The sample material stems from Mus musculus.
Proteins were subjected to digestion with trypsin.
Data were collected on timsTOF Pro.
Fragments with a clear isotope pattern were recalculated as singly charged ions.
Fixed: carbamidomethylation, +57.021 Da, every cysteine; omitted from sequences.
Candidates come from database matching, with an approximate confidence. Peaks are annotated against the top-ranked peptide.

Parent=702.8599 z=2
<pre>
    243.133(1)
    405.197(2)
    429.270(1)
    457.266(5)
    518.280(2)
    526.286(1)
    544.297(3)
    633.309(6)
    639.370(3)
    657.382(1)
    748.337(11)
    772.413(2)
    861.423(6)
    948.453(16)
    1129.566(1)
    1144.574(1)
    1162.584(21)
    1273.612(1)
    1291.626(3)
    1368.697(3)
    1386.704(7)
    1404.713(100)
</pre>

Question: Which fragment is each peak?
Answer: {"405.197": "y3 +EEK", "518.280": "y4 +L", "633.309": "y5 +D", "748.337": "y6 +D", "861.423": "y7 +I", "948.453": "y8 +S", "1162.584": "y9 +K[hydroxyisobutyryl]", "1291.626": "y10 +E", "243.133": "b2 +LE", "457.266": "b3 +K[hydroxyisobutyryl]", "544.297": "b4 +S", "657.382": "b5 +I", "772.413": "b6 +D", "1129.566": "b9 +DLE", "1144.574": "y9-H2O", "1273.612": "y10-H2O", "526.286": "b4-H2O", "639.370": "b5-H2O", "429.270": "a3", "1404.713": "precursor"}

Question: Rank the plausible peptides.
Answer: LEK[hydroxyisobutyryl]SIDDLEEK
Estimated probability: 90%